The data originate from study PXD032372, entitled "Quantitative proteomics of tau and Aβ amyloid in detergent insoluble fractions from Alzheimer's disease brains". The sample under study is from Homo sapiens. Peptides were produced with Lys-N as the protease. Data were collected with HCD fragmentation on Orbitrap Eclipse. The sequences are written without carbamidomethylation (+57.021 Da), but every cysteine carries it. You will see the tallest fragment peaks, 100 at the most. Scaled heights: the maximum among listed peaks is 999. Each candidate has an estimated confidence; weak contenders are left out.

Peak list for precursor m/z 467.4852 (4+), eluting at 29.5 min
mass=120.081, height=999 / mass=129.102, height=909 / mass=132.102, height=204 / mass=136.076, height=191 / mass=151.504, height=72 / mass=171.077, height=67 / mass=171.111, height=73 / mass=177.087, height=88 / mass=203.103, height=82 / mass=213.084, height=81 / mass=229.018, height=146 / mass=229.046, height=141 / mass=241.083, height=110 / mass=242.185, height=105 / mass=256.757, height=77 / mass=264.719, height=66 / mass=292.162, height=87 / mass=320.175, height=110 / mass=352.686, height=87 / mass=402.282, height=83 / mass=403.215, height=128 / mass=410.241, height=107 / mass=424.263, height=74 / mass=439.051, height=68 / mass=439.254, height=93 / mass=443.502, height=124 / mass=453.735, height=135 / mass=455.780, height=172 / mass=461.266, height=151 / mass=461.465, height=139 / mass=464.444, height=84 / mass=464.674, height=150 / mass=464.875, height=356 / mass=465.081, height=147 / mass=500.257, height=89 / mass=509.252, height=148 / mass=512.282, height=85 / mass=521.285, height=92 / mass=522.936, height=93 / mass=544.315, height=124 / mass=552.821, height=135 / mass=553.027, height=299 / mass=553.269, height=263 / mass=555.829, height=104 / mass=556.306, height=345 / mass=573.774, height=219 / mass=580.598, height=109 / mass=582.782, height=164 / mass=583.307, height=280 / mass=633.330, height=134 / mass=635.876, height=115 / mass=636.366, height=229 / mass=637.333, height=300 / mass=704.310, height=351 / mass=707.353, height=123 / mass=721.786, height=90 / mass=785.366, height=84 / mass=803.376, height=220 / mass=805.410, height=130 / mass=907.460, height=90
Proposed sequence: KLGQEFEETTADNRKT
Certainty: 90%
Modifications: none
Formula: C78H127N23O30
Bonds covered: 7 of 15
Protein: Myelin P2 protein (PMP2, P02689)
Protein positions: 66-81
Species: Homo sapiens
Observed mass: 1865.912 Da
Ions assigned:
  120.081 F immonium
  242.185 b2
  352.686 y6^2
  403.215 y7^2
  410.241 b4-17
  453.735 y8^2
  509.252 y9-18^2
  556.306 b5
  573.774 b10-17^2
  582.782 y10^2
  633.330 y5
  805.410 y7